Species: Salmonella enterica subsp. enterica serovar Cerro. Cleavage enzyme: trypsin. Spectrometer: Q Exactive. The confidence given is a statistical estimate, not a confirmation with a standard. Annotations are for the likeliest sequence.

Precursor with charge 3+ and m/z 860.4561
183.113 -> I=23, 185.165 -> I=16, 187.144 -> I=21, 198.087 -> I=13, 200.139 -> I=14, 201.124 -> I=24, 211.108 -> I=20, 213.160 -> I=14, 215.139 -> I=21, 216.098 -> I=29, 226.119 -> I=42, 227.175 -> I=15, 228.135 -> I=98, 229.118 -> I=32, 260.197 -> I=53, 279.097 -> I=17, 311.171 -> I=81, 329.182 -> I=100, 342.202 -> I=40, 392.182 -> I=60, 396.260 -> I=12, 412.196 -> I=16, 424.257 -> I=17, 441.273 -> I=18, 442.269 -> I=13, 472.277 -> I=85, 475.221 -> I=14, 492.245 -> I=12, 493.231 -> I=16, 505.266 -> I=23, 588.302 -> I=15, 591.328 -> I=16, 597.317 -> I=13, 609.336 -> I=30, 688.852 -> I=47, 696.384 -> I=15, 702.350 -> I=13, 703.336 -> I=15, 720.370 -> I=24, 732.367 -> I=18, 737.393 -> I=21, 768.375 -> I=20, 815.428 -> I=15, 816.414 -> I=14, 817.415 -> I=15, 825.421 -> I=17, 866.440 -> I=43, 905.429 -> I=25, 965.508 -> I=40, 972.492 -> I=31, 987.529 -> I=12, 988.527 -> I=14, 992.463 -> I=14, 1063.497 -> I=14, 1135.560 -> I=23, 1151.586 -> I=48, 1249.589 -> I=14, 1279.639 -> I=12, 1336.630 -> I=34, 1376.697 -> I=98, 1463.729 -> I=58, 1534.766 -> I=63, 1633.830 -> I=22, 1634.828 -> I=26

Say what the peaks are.
260.197 = y2; 472.277 = y4; 609.336 = y5; 737.393 = y6; 866.440 = y7; 965.508 = y8; 1151.586 = y9; 1279.639 = y10; 1376.697 = y11; 688.852 = y11(2+); 1463.729 = y12; 732.367 = y12(2+); 1534.766 = y13; 1633.830 = y14; 817.415 = y14(2+); 228.135 = b2; 329.182 = b3; 442.269 = b4; 591.328 = y5-18; 211.108 = b2-17; 311.171 = b3-18; 424.257 = b4-18; 588.302 = b5-17; 702.350 = b6-18; 703.336 = b6-17; 815.428 = b7-18; 816.414 = b7-17; 200.139 = a2; 185.165 = int(LV-28); 187.144 = int(TL-28); 198.087 = int(NT-18); 201.124 = int(DI-28); 213.160 = int(LV); 215.139 = int(TL); 216.098 = int(NT); 226.119 = int(PQ); 227.175 = int(IL); 229.118 = int(DI); 279.097 = int(YD); 342.202 = int(DIL); 392.182 = int(LYD); 412.196 = int(PQW); 441.273 = int(DILV); 492.245 = int(NTLY); 493.231 = int(TLYD); 505.266 = int(LYDI); 1634.828 = y14 isotope

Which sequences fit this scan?
INTLYDILVASPQWVEQHPDLK - 99%

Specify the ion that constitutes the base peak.
That peak, m/z 329.182, is b3: the first 3 residues (INT), charge 1+.

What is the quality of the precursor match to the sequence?
Theoretical m/z 860.4550; mass error +1.3 ppm.

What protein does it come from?
LysR family transcriptional regulator (A6E75_08495, A0A2T9QBG3), residues 160 to 181.

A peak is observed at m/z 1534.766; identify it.
The ion observed at m/z 1534.766 is y13. It represents the last 13 residues (ASPQWVEQHPDLK), charge 1+.